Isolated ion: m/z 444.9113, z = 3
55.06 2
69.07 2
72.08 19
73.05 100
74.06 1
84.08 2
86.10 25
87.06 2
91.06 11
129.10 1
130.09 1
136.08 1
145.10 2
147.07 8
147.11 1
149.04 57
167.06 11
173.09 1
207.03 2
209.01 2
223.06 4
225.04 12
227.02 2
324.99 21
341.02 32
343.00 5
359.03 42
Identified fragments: [(147.11, "y1"), (74.06, "y1^2+"), (173.09, "b2"), (129.10, "y1-18"), (130.09, "y1-17"), (145.10, "a2"), (72.08, "imm V"), (84.08, "imm K-17"), (86.10, "imm L/I"), (87.06, "imm N")]
Call: TANIGDVIVCTVK [60%]; something unlisted [40%]

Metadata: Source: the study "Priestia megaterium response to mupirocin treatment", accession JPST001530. Sample: Priestia megaterium NBRC 15308 = ATCC 14581. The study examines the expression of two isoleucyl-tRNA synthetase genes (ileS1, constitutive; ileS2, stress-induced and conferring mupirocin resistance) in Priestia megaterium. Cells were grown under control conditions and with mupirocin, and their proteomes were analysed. Experimental condition: strain: NBRC 15308 (ATCC 14581). Proteolysis was carried out with trypsin. Which instrument? Q Exactive.